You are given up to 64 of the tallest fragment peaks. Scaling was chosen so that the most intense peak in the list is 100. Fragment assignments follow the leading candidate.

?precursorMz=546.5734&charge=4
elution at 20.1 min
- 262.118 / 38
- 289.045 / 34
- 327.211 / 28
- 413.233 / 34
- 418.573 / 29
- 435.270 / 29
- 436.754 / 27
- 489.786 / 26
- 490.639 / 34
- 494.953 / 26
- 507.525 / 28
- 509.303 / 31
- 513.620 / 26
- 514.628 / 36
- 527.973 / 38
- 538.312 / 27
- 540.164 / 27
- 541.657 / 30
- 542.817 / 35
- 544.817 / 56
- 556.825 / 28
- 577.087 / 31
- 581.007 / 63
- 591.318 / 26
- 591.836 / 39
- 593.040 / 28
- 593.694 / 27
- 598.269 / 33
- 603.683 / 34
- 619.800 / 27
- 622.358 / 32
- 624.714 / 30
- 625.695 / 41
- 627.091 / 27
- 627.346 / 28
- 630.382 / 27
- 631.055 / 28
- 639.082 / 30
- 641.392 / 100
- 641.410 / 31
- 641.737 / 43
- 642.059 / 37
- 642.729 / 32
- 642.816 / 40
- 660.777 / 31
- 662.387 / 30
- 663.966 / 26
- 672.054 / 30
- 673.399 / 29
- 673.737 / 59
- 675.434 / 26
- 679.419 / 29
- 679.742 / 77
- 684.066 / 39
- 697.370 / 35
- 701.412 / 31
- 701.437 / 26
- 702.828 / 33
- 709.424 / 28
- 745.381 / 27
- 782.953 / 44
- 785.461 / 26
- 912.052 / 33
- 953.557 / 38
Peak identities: 641.392 [y17+++]; 673.737 [b18+++ isotope]; 782.953 [y14-NH3++]; 591.836 [y10++]; 262.118 [b2+]; 953.557 [y7+]; 527.973 [y14+++]; 697.370 [y5+]; 413.233 [y6++]; 912.052 [y16++]; 673.399 [b18+++]; 418.573 [y11+++]; 556.825 [b11-NH3++]; 627.346 [y11++]; 494.953 [y13+++]; 701.437 [b6+]; 785.461 [b7-NH3+]
Ranked matches:
#1 FNVLKVTKAAGTKKQFQKF, probability 0.99
Chemical formula: C103H167N27O25
Calculated mass: 2182.2626 Da
Mass error: +0.8 ppm
Matched intensity: 30%

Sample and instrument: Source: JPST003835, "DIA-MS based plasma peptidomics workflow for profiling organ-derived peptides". The sample is from Mus musculus. The sample: material: liver; extract: endogenous peptide extract. These are peptides measured without any protease digest. Instrument: timsTOF HT.